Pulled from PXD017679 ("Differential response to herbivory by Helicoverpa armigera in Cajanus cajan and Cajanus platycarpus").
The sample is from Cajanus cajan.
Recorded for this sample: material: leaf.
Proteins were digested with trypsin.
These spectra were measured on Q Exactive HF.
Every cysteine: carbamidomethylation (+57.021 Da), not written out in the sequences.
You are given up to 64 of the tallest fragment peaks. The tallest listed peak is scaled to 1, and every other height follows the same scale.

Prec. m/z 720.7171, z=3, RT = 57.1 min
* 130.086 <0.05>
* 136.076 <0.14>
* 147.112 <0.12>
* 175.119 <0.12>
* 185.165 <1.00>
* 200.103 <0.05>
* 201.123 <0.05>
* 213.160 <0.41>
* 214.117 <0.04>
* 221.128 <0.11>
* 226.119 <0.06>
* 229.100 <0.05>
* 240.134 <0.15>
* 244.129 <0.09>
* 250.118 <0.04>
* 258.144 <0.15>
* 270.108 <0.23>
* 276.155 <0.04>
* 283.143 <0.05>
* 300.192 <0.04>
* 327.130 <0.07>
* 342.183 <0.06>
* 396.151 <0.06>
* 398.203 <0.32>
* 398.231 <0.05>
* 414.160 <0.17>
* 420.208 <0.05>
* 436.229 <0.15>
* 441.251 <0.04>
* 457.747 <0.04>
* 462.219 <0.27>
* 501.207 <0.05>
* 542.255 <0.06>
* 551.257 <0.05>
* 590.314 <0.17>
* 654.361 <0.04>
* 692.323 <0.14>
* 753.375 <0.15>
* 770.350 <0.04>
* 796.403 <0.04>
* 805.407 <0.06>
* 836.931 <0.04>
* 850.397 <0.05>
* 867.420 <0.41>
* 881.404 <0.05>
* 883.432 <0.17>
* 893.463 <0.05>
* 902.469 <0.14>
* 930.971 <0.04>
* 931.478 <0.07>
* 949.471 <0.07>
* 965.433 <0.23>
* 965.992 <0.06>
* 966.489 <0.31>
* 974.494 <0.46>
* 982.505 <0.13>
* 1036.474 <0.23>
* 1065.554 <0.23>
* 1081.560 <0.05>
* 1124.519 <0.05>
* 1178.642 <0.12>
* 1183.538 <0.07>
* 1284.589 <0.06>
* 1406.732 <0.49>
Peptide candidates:
* VISGPGDKPMIVVNYKGEEK (99%)
PTMs: none
Theoretical neutral mass: 2159.1296 Da
Precursor error: -0.1 ppm
Intensity explained: 70%
Cleavages seen: 13 of 19
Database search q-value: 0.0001
Source protein: Heat shock cognate 70 kDa protein (KK1_021817, A0A151TME6)
Location: 97-116
Species: Cajanus cajan
Neutral mass: 2159.129 Da
Order taken from the database: V1-I2, P5-K8, P9-M10, G17-E18
Ion assignments: {"y1-NH3": 130.086, "immonium Y": 136.076, "y1": 147.112, "a2": 185.165, "internal IS": 201.123, "b2": 213.160, "internal VN": 214.117, "internal PM": 229.100, "internal DK": 244.129, "y2-H2O": 258.144, "internal PGD": 270.108, "y2": 276.155, "b3": 300.192, "internal GPGD": 327.130, "internal PMI": 342.183, "internal PGDK": 398.203, "internal PMIV": 441.251, "y4": 462.219, "y5": 590.314, "internal PMIVVN": 654.361, "y6": 753.375, "y7-NH3": 850.397, "y7": 867.420, "y16-H2O++": 893.463, "y16++": 902.469, "y17++": 930.971, "y17++ 13C": 931.478, "y8": 966.489, "y18++": 974.494, "b10": 982.505, "y9": 1065.554, "y10": 1178.642, "y12": 1406.732}